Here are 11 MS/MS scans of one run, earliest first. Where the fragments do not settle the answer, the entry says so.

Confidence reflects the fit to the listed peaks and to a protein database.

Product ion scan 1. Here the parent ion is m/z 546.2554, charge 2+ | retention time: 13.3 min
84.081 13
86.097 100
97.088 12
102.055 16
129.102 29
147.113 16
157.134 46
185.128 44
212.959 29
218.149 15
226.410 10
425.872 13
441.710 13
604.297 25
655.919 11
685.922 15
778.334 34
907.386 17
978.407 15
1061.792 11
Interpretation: LAEC[Propionamide]EEQAK (99%)
Chemical formula: C44H74N12O18S
Neutral mass: 1090.496 Da
Residues whose order the peaks leave open: E5-Q7
Fragment matches: y1 147.113; y2 218.149; y5 604.297; y6 778.334; y7 907.386; y8 978.407; b2 185.128; y1-H2O 129.102; a2 157.134; K-NH3 immonium 84.081; L/I immonium 86.097; E immonium 102.055

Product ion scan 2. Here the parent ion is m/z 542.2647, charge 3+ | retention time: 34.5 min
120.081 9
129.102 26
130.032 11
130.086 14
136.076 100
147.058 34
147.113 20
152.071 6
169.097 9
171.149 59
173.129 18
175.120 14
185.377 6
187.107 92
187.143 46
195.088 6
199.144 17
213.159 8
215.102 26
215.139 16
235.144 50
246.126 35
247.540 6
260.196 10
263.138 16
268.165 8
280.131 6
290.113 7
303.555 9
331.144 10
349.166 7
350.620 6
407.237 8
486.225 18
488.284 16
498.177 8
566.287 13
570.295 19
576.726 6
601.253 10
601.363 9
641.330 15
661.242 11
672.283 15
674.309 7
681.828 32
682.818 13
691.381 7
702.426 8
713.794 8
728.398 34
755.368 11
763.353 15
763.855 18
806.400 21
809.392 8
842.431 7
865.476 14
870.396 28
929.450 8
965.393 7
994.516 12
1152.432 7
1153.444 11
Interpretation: VYC[Propionamide]GHEYTINNLK (99%)
Chemical formula: C72H109N19O22S
Neutral mass: 1623.772 Da
Residues whose order the peaks leave open: C3-G4
Fragment matches: y1 147.113; y2 260.196; y4 488.284; y5 601.363; y6 702.426; y7 865.476; y8 994.516; y9 2+ 566.287; y11 2+ 681.828; y12 2+ 763.353; b2 263.138; y1-H2O 129.102; y1-NH3 130.086; a2 235.144; internal C[Propionamide]GHE 498.177; Y immonium 136.076; y12 2+ isotope 763.855

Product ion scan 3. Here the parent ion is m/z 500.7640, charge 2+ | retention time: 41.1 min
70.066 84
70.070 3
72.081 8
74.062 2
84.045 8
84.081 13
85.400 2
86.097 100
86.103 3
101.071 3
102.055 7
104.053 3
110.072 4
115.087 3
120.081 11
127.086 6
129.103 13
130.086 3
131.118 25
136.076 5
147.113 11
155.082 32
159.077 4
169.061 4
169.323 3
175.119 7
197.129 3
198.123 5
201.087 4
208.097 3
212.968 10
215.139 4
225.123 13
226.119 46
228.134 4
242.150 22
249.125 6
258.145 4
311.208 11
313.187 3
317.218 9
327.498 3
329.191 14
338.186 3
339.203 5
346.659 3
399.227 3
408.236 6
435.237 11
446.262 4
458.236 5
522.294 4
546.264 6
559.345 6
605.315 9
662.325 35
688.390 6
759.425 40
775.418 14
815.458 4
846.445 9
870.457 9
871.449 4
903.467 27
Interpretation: PGALGFEGPR (99%)
Chemical formula: C45H69N13O13
Neutral mass: 999.513 Da
Residues whose order the peaks leave open: G5-F6, G8-P9
Fragment matches: y1 175.119; y3 329.191; y4 458.236; y6 662.325; y8 846.445; y9 903.467; b2 155.082; b3 226.119; b4 339.203; a2 127.086; a3 198.123; a4 311.208; P immonium 70.066; E-H2O immonium 84.045; L/I immonium 86.097; E immonium 102.055; F immonium 120.081
Another precursor seems to contribute: LQAEIEGLK, 2+, precursor 500.79. Ions: y1 147.113; b2 242.150; b3 313.187; y3 317.218; y4 446.262; y5 559.345; y6 688.390; y7 759.425

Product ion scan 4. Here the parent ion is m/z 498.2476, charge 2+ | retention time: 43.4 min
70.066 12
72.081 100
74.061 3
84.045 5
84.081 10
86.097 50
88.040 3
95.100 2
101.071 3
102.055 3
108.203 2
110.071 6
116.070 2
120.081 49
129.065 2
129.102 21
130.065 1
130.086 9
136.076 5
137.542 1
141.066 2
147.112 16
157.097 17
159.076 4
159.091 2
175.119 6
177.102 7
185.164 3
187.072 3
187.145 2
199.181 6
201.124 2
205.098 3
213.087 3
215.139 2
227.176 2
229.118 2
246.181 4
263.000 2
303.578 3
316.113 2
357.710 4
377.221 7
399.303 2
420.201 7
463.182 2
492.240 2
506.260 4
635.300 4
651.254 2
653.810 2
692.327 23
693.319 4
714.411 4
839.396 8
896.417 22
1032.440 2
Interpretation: VGFGEEMVK (99%)
Chemical formula: C44H70N10O14S
Neutral mass: 994.481 Da
Residues whose order the peaks leave open: none
Fragment matches: y1 147.112; y2 246.181; y3 377.221; y4 506.260; y5 635.300; y6 692.327; y7 839.396; y7 2+ 420.201; y8 896.417; b2 157.097; y1-NH3 130.086; a2 129.102; internal GE-CO 159.076; internal GF-CO 177.102; internal GE 187.072; internal GF 205.098; internal GEE 316.113; internal FGEE 463.182; V immonium 72.081; E-H2O immonium 84.045; K-NH3 immonium 84.081; E immonium 102.055; F immonium 120.081

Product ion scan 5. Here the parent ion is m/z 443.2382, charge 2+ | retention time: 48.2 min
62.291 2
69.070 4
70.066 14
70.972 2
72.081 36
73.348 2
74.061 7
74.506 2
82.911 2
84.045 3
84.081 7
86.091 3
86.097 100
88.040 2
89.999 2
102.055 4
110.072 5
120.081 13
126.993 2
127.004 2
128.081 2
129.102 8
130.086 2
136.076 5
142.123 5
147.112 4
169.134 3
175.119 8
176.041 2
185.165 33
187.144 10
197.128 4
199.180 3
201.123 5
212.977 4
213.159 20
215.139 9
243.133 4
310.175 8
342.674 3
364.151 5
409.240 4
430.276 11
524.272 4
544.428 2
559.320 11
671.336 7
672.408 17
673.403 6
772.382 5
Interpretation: ITFDVYK (99%)
Chemical formula: C43H64N8O12
Neutral mass: 884.462 Da
Residues whose order the peaks leave open: none
Fragment matches: y1 147.112; y2 310.175; y3 409.240; y4 524.272; y5 671.336; y6 772.382; b2 215.139; y1-H2O 129.102; y1-NH3 130.086; b2-H2O 197.128; a2 187.144; internal TFD 364.151; V immonium 72.081; T immonium 74.061; K-NH3 immonium 84.081; L/I immonium 86.097; D immonium 88.040; F immonium 120.081; Y immonium 136.076

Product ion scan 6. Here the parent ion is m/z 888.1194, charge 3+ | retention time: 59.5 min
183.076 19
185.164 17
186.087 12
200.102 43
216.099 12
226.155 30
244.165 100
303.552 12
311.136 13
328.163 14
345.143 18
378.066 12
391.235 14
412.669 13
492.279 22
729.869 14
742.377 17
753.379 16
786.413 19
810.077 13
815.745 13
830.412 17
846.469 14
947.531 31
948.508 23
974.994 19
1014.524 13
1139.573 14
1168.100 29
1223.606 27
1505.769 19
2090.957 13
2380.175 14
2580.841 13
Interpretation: AQQGSLEIDKSPEGQFTQLM[Oxidation]TLPK (90%)
Chemical formula: C115H188N30O40S
Neutral mass: 2661.336 Da
Residues whose order the peaks leave open: A1-Q2, S5-E7, I8-S11, P12-F16, Q18-L22, P23-K24
Fragment matches: y2 244.165; y7 846.469; y8 947.531; y13 1505.769; y13 2+ 753.379; y17 2+ 974.994; y20 2+ 1139.573; y21 2+ 1168.100; b2 200.102; b3 328.163; y2-H2O 226.155; y22-NH3 2+ 1223.606; b2-NH3 183.076; b3-NH3 311.136; internal QG 186.087

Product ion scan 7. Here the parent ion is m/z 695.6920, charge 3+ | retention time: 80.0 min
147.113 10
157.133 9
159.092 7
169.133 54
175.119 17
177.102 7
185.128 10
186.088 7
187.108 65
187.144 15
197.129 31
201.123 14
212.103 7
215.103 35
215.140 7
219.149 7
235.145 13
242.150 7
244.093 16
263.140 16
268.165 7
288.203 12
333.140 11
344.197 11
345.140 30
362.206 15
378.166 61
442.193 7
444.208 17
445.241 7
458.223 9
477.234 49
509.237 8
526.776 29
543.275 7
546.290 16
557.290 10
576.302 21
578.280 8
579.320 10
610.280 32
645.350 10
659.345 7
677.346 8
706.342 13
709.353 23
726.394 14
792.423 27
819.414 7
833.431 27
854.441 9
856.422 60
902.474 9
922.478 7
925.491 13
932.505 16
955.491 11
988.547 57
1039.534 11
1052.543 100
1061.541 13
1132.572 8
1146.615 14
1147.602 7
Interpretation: DVYVVTDQIPVFVTM[Oxidation]SQK (99%)
Chemical formula: C94H149N21O30S
Neutral mass: 2084.054 Da
Residues whose order the peaks leave open: D1-V2, D7-I9, S16-Q17
Fragment matches: y1 147.113; y3 362.206; y4 509.237; y5 610.280; y6 709.353; y7 856.422; y8 955.491; y9 1052.543; y9 2+ 526.776; b2 215.103; b3 378.166; b4 477.234; b5 576.302; b6 677.346; y3-H2O 344.197; y4-CH4SO 445.241; y5-CH4SO 546.290; y7-CH4SO 792.423; y9-CH4SO 988.547; b6-H2O 659.345; a2 187.108; internal PV-CO 169.133; internal PV 197.129; internal VT 201.123; internal VY-CO 235.145; internal QI 242.150; internal DQ 244.093; internal VY 263.140; internal TDQ 345.140; internal VTDQ 444.208; internal TDQI 458.223

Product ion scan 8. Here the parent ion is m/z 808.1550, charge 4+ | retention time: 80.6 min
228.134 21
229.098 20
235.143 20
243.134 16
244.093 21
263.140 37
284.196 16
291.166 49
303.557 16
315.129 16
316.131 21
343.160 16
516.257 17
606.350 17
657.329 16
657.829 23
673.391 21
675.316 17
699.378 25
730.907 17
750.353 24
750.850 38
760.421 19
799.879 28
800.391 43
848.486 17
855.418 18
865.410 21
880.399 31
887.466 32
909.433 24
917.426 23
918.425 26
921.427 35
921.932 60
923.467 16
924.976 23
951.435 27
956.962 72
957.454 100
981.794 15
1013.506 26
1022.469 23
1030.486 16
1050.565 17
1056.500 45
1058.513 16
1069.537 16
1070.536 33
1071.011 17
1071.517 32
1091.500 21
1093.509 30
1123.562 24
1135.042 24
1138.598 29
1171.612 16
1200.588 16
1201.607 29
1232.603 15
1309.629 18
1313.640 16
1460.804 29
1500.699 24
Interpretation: SELSGNFEQVILGM[Oxidation]M[Oxidation]TPTVLYDVQELRK (60%)
Neutral mass: 3228.591 Da
Fragment matches: y5 673.391; y8 1050.565; y12 1460.804; y12 2+ 730.907; y16 2+ 956.962; y17 2+ 1013.506; b10 1091.500; y16-CH4SO 2+ 924.976

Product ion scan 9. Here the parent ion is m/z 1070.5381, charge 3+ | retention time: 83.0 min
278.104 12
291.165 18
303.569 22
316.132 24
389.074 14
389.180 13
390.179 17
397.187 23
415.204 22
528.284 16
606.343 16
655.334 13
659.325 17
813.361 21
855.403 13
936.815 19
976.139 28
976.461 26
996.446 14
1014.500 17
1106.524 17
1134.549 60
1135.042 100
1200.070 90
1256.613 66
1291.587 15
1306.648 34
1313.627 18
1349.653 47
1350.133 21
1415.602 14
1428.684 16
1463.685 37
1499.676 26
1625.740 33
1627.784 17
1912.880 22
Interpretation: LGIPMSVLMGANIANEVADEKFC[Propionamide]ETTIGSK (90%)
Chemical formula: C138H229N35O46S3
Neutral mass: 3208.592 Da
Residues whose order the peaks leave open: L1-I3, P4-M5, S6-V7, G10-I13, A14-V17, E20-E24, T25-I27, G28-K30
Fragment matches: y3 291.165; y6 606.343; y11 1313.627; y12 1428.684; y13 1499.676; y17 1912.880; y21 2+ 1134.549; y22 2+ 1200.070; y23 2+ 1256.613; y25 2+ 1349.653; y27 2+ 1463.685; y27 3+ 976.139; y15-H2O 2+ 855.403; internal PMS 316.132; internal PMSVL 528.284; internal PMSVLM 659.325; y21 2+ isotope 1135.042

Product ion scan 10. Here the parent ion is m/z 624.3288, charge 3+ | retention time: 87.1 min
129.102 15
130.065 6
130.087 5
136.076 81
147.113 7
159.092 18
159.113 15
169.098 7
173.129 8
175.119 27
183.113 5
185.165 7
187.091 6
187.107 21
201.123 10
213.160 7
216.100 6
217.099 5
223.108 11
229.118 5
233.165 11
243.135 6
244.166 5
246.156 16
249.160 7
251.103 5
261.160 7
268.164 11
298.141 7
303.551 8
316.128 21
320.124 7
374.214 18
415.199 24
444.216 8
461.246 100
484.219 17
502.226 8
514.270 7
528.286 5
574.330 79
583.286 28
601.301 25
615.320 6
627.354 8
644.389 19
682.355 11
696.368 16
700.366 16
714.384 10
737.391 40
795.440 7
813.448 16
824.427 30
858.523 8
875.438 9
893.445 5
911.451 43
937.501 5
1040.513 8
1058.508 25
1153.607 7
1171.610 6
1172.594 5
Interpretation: VSVWEVLFSSYLSQAR (99%)
Chemical formula: C87H131N21O25
Neutral mass: 1869.965 Da
Residues whose order the peaks leave open: V1-S2, V3-E5
Fragment matches: y1 175.119; y2 246.156; y3 374.214; y4 461.246; y5 574.330; y6 737.391; y7 824.427; y8 911.451; y10 1171.610; b2 187.107; b5 601.301; b6 700.366; b7 813.448; y4-NH3 444.216; y8-H2O 893.445; y9-H2O 1040.513; y10-H2O 1153.607; b2-H2O 169.098; b3-H2O 268.164; b5-H2O 583.286; b6-H2O 682.355; b7-H2O 795.440; a2 159.113; internal LS-CO 173.129; internal LS-H2O 183.113; internal VL-CO 185.165; internal LS 201.123; internal VL 213.160; internal SY-CO 223.108; internal EV 229.118; internal LF-CO 233.165; internal SY 251.103; internal LF 261.160; internal WE 316.128; internal VWE 415.199; internal SVWE 502.226; Y immonium 136.076; W immonium 159.092

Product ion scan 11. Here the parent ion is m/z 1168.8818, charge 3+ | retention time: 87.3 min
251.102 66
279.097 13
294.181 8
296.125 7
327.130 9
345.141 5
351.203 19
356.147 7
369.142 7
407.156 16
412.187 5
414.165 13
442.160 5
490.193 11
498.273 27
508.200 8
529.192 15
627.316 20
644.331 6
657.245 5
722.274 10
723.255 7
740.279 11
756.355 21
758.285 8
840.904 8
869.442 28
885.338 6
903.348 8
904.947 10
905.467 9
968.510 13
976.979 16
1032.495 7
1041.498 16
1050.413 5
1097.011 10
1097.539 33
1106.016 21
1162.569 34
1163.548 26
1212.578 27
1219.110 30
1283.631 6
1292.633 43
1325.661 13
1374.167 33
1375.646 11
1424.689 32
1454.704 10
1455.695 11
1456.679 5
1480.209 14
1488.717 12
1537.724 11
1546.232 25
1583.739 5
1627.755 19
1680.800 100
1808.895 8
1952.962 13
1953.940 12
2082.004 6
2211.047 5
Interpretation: SYYDQTYFLLEEGSKPEEIDEVLEEFGFK (99%)
Chemical formula: C162H230N32O55
Neutral mass: 3503.624 Da
Residues whose order the peaks leave open: S1-Y2, G13-S14, F28-K29
Fragment matches: y2 294.181; y3 351.203; y4 498.273; y5 627.316; y6 756.355; y7 869.442; y8 968.510; y9 1097.539; y10 1212.578; y11 1325.661; y12 1454.704; y13 1583.739; y14 1680.800; y14 2+ 840.904; y15 1808.895; y15 2+ 904.947; y17 1952.962; y17 2+ 976.979; y18 2082.004; y18 2+ 1041.498; y19 2211.047; y19 2+ 1106.016; y20 2+ 1162.569; y21 2+ 1219.110; y22 2+ 1292.633; y23 2+ 1374.167; y24 2+ 1424.689; y25 2+ 1488.717; y26 2+ 1546.232; y27 2+ 1627.755; b2 251.102; b3 414.165; b4 529.192; b5 657.245; b6 758.285; y18-H2O 2+ 1032.495; y19-H2O 2+ 1097.011; y22-H2O 2+ 1283.631; y25-NH3 2+ 1480.209; y26-NH3 2+ 1537.724; b6-H2O 740.279; b7-H2O 903.348; b8-H2O 1050.413; internal YD 279.097; internal DQT-H2O 327.130; internal DQT 345.141; internal PEE 356.147; internal YDQ 407.156; internal TYF 412.187; internal YYD 442.160; internal YDQT 508.200

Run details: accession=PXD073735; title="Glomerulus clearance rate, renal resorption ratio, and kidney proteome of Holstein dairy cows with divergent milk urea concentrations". Organism(s): Bos taurus. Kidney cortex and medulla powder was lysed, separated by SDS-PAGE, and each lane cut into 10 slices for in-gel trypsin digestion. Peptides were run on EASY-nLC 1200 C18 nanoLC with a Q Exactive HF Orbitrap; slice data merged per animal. Recorded for this sample: strain: German Holstein; material: kidney cortex and medulla; medium: total mixed ration, 15% crude protein. Digestion enzyme: trypsin. What were the spectra measured on? Q Exactive HF.